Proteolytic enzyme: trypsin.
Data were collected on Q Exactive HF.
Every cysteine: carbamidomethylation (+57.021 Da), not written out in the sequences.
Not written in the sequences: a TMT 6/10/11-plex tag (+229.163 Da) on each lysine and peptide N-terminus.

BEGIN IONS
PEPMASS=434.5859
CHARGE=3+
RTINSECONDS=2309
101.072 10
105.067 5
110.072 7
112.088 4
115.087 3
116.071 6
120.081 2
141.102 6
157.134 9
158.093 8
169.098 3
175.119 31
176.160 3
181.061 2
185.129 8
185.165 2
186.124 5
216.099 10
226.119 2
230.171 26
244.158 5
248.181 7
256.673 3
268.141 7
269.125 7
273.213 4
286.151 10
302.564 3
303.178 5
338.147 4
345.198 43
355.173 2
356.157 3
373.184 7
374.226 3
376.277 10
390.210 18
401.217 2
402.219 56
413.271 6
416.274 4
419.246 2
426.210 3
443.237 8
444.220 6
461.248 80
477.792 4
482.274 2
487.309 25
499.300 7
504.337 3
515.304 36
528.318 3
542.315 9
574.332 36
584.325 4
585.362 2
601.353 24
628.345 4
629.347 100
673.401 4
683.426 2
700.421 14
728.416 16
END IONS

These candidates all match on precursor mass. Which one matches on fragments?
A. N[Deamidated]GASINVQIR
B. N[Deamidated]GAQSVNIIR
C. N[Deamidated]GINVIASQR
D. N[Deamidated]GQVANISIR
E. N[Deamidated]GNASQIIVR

C: N[Deamidated]GINVIASQR. Counting the matched b and y ions gives 3 for A, 3 for B, 11 for C, 5 for D and 3 for E.

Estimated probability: 99%
Fragment matches:
m/z 101.072: immonium Q
m/z 112.088: immonium R-NH3
m/z 157.134: int. IA-CO
m/z 158.093: y1-NH3
m/z 175.119: y1
m/z 185.129: int. IA
m/z 216.099: int. SQ
m/z 230.171: whole tag
m/z 286.151: y2-NH3
m/z 303.178: y2
m/z 345.198: b1
m/z 373.184: y3-NH3
m/z 374.226: a2
m/z 390.210: y3
m/z 402.219: b2
m/z 443.237: y4-H2O
m/z 444.220: y4-NH3
m/z 461.248: y4
m/z 487.309: a3
m/z 515.304: b3
m/z 574.332: y5
m/z 601.353: a4
m/z 629.347: b4
m/z 673.401: y6
m/z 700.421: a5
m/z 728.416: b5